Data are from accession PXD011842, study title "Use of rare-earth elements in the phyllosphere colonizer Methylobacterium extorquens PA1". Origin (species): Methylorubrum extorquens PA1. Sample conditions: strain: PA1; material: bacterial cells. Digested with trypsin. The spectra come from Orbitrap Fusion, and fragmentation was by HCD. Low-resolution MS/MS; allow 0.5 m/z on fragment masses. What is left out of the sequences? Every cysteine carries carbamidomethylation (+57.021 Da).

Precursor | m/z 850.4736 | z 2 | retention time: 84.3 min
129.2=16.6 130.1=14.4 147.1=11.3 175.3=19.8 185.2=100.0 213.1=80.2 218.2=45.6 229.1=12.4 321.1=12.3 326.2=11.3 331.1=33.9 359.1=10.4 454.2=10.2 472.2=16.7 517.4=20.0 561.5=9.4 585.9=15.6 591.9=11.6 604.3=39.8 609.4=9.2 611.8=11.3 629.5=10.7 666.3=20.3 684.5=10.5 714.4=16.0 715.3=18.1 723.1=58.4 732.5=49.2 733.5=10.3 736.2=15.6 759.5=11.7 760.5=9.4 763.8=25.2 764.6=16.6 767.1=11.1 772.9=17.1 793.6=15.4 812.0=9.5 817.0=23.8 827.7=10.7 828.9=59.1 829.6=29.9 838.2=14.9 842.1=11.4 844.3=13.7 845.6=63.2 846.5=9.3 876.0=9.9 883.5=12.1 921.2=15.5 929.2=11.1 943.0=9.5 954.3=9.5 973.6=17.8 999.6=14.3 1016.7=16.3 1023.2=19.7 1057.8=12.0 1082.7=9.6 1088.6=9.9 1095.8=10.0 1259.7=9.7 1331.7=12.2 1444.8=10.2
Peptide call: IVLDNEK[Carbamyl]IQSWLAK
Probability: 90%
Modified residues: carbamylation on K7 | Molecular formula: C77H126N20O23 | Precursor mass error: +1.3 ppm | Bond coverage: 11 of 13 | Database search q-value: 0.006 | Protein match: Small ribosomal subunit protein bS16 (rpsP, A9W0G1) | Neutral mass: 1698.933 Da | Order taken from the database: I1-V2, N5-E6
Peak identities: 185.2 (a2), 213.1 (b2), 845.6 (y7), 732.5 (y6), 218.2 (y2), 604.3 (y5), 331.1 (y3), 666.3 (b6-H2O), 517.4 (y4), 1016.7 (y8), 714.4 (y6-H2O), 999.6 (y8-NH3), 326.2 (b3), 147.1 (y1), 684.5 (b6), 733.5 (y6 13C), 1259.7 (y10), 846.5 (y7 13C)